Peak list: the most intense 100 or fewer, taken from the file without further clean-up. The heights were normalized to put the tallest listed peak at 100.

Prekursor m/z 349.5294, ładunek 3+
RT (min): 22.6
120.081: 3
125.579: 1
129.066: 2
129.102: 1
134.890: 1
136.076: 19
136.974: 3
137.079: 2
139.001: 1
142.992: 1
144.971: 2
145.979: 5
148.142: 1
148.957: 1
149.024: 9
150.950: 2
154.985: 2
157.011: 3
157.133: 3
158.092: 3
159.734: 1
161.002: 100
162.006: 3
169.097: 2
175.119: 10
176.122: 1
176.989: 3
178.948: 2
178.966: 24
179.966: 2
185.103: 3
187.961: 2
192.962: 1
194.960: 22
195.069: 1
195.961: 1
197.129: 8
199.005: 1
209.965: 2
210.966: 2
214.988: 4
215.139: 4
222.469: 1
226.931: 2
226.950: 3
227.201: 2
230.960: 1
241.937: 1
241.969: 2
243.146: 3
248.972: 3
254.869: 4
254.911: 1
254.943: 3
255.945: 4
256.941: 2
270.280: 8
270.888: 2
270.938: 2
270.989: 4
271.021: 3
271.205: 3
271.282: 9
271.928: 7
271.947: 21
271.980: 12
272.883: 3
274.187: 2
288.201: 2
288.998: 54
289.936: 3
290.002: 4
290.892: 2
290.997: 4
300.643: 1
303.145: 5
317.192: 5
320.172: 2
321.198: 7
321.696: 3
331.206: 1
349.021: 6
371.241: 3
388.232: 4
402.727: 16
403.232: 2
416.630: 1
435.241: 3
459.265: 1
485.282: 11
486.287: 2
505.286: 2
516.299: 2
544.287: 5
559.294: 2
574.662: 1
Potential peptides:
  ELYRPAAAR 99%
Chemical formula: C46H75N15O13; Calculated mass: 1045.5669 Da; Mass error: -0.5 ppm; Matched intensity: 18%; Bond coverage: 7 of 8; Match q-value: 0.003; Protein: Outer dynein arm heavy chain beta (PTSG_09910, F2UNH5); Taxon: Salpingoeca rosetta; Observed mass: 1045.566 Da; Residues whose order the peaks leave open: none
Peak identities:
136.076 Y immonium
137.079 Y immonium 13C
158.092 y1-NH3+
175.119 y1+
176.122 y1+ 13C
215.139 a2+
243.146 y5++
317.192 y3+
321.198 y6++
388.232 y4+
402.727 y7++
403.232 y7++ 13C
459.265 y8++
485.282 y5+
486.287 y5+ 13C
544.287 b4-H2O+

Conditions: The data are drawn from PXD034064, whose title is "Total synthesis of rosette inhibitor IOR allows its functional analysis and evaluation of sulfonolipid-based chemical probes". Proteins were cut into peptides with trypsin.